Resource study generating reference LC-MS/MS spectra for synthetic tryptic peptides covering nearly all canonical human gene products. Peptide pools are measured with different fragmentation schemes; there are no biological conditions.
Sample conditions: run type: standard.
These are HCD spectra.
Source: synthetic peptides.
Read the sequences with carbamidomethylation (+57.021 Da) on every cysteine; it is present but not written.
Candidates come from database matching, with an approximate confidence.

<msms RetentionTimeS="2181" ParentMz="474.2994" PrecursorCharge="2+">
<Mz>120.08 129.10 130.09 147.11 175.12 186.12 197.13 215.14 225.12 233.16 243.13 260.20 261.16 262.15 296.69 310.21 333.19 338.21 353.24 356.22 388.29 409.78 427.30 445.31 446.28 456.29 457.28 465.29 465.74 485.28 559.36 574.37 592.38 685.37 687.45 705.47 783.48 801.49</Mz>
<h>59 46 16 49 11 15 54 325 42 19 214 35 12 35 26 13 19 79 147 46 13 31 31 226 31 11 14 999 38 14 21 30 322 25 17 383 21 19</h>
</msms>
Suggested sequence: EILFGKLK
Chance of being right: 0.99
Molecular formula: C46H78N10O11; Bond coverage: 7 of 7; Measured neutral mass: 946.584 Da
Peak annotations: 120.08 -> immonium F, 129.10 -> y1-H2O, 130.09 -> y1-NH3, 147.11 -> y1, 186.12 -> GK internal, 215.14 -> a2, 225.12 -> b2-H2O, 233.16 -> LF-CO internal, 243.13 -> b2, 260.20 -> y2, 261.16 -> LF internal, 296.69 -> y5^2+, 333.19 -> FGK internal, 338.21 -> b3-H2O, 353.24 -> y6^2+, 356.22 -> b3, 388.29 -> y3, 409.78 -> y7^2+, 427.30 -> y4-H2O, 445.31 -> y4, 446.28 -> LFGK internal, 465.29 -> parent-H2O^2+, 485.28 -> b4-H2O, 592.38 -> y5, 705.47 -> y6, 783.48 -> b7-H2O, 801.49 -> b7